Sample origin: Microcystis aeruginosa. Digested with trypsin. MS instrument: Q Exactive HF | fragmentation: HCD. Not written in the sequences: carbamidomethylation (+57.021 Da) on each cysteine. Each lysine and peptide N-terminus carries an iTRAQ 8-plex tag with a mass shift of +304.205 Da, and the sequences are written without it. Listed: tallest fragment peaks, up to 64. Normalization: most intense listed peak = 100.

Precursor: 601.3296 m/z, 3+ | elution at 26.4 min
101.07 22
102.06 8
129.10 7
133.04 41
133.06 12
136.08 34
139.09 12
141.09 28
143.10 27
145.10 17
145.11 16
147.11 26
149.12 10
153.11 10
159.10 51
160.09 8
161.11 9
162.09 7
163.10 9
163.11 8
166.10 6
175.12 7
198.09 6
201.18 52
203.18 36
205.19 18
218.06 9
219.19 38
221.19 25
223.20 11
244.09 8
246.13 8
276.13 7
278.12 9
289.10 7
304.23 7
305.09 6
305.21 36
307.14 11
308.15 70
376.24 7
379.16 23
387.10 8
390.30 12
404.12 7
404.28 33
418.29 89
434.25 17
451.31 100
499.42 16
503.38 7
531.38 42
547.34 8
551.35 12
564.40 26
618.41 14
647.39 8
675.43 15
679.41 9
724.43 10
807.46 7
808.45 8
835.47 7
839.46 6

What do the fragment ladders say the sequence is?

A precursor at m/z 601.3296 with charge 3+ means a neutral mass of 1800.967 Da.

y series | from C-terminus | start H2O + H+ (19.018):
y1 451.31: +432.29 = K(+304.21)
y2 564.40: +113.09 = L/I
y3 724.43: +160.03 = C(+57.02)
y4 839.46: +115.03 = D
From the last y ion to the intact peptide (MH+): 962.51 = an open gap

Stepping through the b ions from the N-terminus, beginning from a proton (1.007):
b1 418.29: +417.28 = L/I with the terminal +304.21
b2 531.38: +113.09 = L/I
b3 618.41: +87.03 = S
b4 675.43: +57.02 = G
b5 835.47: +160.04 = C(+57.02)

Given the precursor mass, the b ion at 835.47 and the y ion at 839.46 break bonds that are 128.05 apart: Q

The peptide matched here is LLSGCQDCLK; its mass is calculated as 1800.969 Da. The steps do not tell L from I, so the letters chosen there are not shown by the ladders.

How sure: 0.99
Fragment ions: 451.31 (y1), 564.40 (y2), 724.43 (y3), 839.46 (y4), 418.29 (b1), 531.38 (b2), 618.41 (b3), 675.43 (b4), 835.47 (b5), 390.30 (a1), 503.38 (a2), 807.46 (a5), 305.09 (internal SGC), 404.12 (internal CQD), 101.07 (Imm-Q), 133.04 (Imm-C(cam)), 305.21 (intact tag)